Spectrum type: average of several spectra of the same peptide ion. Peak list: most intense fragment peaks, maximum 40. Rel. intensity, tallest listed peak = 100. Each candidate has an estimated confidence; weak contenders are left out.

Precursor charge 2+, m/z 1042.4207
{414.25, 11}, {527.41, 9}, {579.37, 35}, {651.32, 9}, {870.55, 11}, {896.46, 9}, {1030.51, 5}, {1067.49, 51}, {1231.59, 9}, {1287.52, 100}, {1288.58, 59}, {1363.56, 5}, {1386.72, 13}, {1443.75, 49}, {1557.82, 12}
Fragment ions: {"y5": 579.37, "y10": 1067.49, "y12": 1287.52, "y13": 1386.72, "y14": 1443.75, "y12 13C": 1288.58}
Best candidate: YC(+57.02)GM(+15.99)LGVGYGDNMAC(+57.02)GSQK
How sure: 90%
Modified residues: carbamidomethylation on C2, oxidation on M4 and carbamidomethylation on C15; Formula: C84H130N24O30S4; Intensity explained: 79%; Order not fixed by the main ion series: Y1-L5, G8-Y9, G10-A14, C15-K19

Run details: This one is from Zea mays. Ion dissociation was performed by HCD. The fragment scans are low resolution (about ±0.5 m/z).